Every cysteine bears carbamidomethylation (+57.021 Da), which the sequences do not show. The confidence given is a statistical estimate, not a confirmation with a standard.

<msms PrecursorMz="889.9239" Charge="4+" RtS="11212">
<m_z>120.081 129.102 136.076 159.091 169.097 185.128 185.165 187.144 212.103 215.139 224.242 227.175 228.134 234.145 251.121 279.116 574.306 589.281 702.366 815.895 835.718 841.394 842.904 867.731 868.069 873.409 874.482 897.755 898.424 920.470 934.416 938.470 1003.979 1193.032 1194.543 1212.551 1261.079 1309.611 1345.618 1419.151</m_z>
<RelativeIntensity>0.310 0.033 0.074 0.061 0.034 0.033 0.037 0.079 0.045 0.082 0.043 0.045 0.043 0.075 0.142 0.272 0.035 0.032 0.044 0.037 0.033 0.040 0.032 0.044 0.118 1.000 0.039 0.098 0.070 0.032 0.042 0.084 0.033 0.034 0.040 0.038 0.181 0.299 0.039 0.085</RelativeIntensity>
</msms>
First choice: FMVQTIFAPPN[Deamidated]TSDMEAVWKEAKPDELMDSK [50%]; FMVQTIFAPPNTSDMEAVWKEAKPDELMDSK via the M+1 peak [40%]
Source protein: Vesicle-associated membrane protein-associated protein A (VAPA, Q9P0L0)
Neutral mass: 3555.666 Da
Peak assignments (top candidate): y2+ +SK (234.145), y8+ (934.416), y17++ (1003.979), y22+++ (841.394), y24++ +AP (1345.618), y25++ +F (1419.151), b2+ +FM (279.116), b8+ (938.470), b21++ (1212.551), y1-H2O+ (129.102), b5-H2O+ (589.281), b6-H2O+ (702.366), b8-H2O+ (920.470), a2+ (251.121), immonium F (120.081), immonium W (159.091)

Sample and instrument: The biological material was derived from Homo sapiens. The sample: material: cells; strain: 143B.TK- and its rho0 derivative (mixed); method: SILAC labelling, Q Exactive; silac mix: rho0 cells versus parental 143B.TK- cells. For digestion, trypsin was used. The method of fragmentation was HCD.